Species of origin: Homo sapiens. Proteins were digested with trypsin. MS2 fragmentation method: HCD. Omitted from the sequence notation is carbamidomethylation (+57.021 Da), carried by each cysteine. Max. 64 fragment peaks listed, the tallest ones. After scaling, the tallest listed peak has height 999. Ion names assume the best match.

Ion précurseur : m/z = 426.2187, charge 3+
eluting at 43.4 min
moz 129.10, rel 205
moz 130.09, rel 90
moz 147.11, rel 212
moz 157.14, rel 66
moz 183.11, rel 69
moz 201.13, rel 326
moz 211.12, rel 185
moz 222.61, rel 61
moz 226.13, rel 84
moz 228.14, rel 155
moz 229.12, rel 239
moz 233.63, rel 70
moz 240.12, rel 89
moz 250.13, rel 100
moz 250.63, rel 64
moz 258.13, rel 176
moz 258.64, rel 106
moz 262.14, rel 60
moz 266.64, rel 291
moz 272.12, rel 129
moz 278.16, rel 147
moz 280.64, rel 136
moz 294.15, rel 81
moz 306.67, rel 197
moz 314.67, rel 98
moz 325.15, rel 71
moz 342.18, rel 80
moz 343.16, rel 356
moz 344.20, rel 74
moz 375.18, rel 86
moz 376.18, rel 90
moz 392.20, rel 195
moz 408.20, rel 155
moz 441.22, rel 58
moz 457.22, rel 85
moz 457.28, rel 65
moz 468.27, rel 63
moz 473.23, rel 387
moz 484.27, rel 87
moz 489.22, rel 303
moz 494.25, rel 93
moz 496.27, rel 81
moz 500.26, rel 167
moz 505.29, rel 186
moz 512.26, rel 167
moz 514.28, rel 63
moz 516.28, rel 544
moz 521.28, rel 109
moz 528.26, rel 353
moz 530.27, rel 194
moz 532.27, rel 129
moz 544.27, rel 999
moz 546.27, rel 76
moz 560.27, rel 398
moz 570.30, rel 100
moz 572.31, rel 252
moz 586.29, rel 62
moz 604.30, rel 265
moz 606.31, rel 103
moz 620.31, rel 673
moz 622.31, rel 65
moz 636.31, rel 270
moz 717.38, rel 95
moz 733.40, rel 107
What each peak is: 147.11 y1 +K, 278.16 y2 +M, 392.20 y3 +N, 505.29 y4 +L, 620.31 y5 +D, 733.40 y6 +L, 473.23 b4, 544.27 b5 +A, 500.26 b9++, 129.10 y1-H2O, 130.09 y1-NH3, 375.18 y3-NH3, 211.12 b2-NH3, 516.28 a5, 343.16 int. DLN
Candidates, best first:
  ARMNALDLNMK [probable, 90%]
Molecular formula: C52H93N17O16S2
Precursor mass error: -6.6 ppm
Matched intensity: 41%
Cleavages seen: 7 of 10
Protein's organism: Homo sapiens
Order not shown by the fragments: A1-N4